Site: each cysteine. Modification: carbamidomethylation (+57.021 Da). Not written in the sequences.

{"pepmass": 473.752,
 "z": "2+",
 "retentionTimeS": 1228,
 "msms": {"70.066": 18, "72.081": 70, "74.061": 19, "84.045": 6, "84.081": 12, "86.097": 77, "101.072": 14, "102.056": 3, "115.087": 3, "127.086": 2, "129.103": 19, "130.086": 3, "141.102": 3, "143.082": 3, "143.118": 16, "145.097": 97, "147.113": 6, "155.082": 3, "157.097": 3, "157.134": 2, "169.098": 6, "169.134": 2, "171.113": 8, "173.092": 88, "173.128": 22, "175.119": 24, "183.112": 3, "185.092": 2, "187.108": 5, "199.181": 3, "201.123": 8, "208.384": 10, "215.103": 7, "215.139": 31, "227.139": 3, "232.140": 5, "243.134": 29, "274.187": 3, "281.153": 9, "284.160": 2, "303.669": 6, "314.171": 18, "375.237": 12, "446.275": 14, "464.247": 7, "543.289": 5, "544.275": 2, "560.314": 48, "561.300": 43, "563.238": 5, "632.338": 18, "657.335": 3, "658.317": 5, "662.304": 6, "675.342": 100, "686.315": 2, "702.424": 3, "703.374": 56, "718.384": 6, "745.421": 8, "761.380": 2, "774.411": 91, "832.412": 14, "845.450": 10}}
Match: TAVDNATVR [99%]
Modified residues: none | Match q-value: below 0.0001 | Precursor neutral mass: 945.489 Da
Annotated peaks: imm. V 72.081, a1 74.061, AV-CO internal 143.118, a2 145.097, b2-H2O 155.082, AV internal 171.113, b2 173.092, TV-CO internal 173.128, y1 175.119, TV-H2O internal 183.112, VD-CO internal 187.108, TV internal 201.123, VD internal 215.103, y2 274.187, y3 375.237, y4 446.275, y5-NH3 543.289, y5 560.314, y6-H2O 657.335, y6-NH3 658.317, y6 675.342, y7 774.411, y8 845.450

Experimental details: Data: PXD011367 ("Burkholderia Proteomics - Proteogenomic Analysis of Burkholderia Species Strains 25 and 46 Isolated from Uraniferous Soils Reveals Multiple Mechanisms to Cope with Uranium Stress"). Sample: Burkholderia sp. H5.7(2011). Experimental condition: strain: SRS-46; genome: SAMN08567954; material: cells; treatment: uranyl nitrate; dose: 1000 µM uranium; time: 1 day; medium: 4 M medium with 0.04% yeast extract. The peptides come from proteins digested with trypsin. The measurements were made on Q Exactive.